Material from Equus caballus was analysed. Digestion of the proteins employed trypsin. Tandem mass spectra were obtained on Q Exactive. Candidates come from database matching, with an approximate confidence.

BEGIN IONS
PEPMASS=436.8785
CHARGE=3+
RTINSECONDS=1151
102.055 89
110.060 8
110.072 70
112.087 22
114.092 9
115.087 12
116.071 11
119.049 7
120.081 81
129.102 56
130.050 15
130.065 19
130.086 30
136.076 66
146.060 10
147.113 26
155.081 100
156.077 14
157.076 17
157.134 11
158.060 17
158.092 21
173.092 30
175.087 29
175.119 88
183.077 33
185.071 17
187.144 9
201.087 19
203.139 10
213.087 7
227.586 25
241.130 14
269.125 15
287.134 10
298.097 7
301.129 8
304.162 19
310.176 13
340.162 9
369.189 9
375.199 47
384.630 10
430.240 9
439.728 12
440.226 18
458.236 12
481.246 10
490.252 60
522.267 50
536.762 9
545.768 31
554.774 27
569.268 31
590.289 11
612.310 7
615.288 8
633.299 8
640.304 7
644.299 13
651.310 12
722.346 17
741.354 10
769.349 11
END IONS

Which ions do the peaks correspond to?
175.119 (y1); 304.162 (y2); 375.199 (y3); 522.267 (y4); 651.310 (y5); 722.346 (y6); 439.728 (y7++); 490.252 (y8++); 554.774 (y9++); 590.289 (y10++); 201.087 (b2); 158.092 (y1-NH3); 287.134 (y2-NH3); 633.299 (y5-H2O); 481.246 (y8-H2O++); 545.768 (y9-H2O++); 183.077 (b2-H2O); 569.268 (b5-H2O); 640.304 (b6-H2O); 769.349 (b7-H2O); 102.055 (a1); 173.092 (a2); 458.236 (AETR internal); 112.087 (immonium R-NH3); 120.081 (immonium F)

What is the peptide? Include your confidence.
EAETRAEFAER 99%

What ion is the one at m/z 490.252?
Ion y8++ is the peak at m/z 490.252: the last 8 residues (TRAEFAER), charge 2+.